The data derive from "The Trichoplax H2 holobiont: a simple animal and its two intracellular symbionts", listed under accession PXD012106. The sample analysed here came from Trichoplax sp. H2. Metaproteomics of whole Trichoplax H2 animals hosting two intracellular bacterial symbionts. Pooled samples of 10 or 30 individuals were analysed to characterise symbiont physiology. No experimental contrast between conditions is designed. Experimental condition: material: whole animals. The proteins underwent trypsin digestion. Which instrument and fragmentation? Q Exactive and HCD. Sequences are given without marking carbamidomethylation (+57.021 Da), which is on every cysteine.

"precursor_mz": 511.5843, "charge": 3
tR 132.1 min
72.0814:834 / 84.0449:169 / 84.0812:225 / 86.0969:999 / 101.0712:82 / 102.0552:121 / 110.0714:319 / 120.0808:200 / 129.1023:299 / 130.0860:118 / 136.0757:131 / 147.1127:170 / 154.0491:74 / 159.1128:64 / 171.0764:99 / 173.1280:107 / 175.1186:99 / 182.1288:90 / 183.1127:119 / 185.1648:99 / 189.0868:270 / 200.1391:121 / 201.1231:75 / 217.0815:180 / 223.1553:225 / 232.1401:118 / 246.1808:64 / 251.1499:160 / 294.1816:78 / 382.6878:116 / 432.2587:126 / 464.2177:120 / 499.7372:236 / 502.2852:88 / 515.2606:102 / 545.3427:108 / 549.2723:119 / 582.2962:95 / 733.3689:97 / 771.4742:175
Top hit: SETSVPWHYAEVK
Probability: 90%
PTMs: none
Formula: C70H101N17O22
Calculated monoisotopic mass: 1531.7307 Da
Mass error: +0.2 ppm
Bonds covered: 4 of 12
Precursor neutral mass: 1531.731 Da
Order taken from the database: S1-E2, T3-V5, P6-E11
Interpreted peaks: 72.08: imm V | 84.04: imm E-H2O | 84.08: imm K-NH3 | 102.06: imm E | 110.07: imm H | 129.10: y1-H2O | 130.09: y1-NH3 | 136.08: imm Y | 147.11: y1 | 189.09: a2 | 217.08: b2 | 246.18: y2 | 515.26: y8^2